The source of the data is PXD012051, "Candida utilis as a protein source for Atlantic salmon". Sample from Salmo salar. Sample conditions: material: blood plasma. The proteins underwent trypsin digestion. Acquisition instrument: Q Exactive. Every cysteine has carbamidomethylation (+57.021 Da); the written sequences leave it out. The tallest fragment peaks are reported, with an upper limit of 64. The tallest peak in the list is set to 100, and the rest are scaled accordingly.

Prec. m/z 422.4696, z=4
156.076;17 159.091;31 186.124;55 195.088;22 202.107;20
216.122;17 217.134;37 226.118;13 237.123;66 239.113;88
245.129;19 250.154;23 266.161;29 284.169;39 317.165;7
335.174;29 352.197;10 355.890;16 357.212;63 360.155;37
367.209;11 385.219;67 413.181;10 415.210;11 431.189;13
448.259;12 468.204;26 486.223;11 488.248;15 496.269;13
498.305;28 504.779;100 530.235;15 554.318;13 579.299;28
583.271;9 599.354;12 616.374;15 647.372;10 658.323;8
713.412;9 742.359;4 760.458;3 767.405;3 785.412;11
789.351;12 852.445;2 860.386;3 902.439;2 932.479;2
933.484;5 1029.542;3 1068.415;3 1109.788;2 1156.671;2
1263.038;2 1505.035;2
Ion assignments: 284.169 y2 | 385.219 y3 | 498.305 y4 | 599.354 y5 | 785.412 y7 | 932.479 y8 | 1029.542 y9 | 415.210 b3 | 530.235 b4 | 658.323 b5 | 902.439 b7 | 266.161 y2-H2O | 367.209 y3-H2O | 767.405 y7-H2O | 352.197 internal-LTH | 360.155 internal-PFD | 431.189 internal-PFDA | 488.248 internal-DKPF | 159.091 imm. W
Sequence: [Carbamyl]-GKWDKPFDATLTHK - moderate, 70%
Neutral mass: 1685.849 Da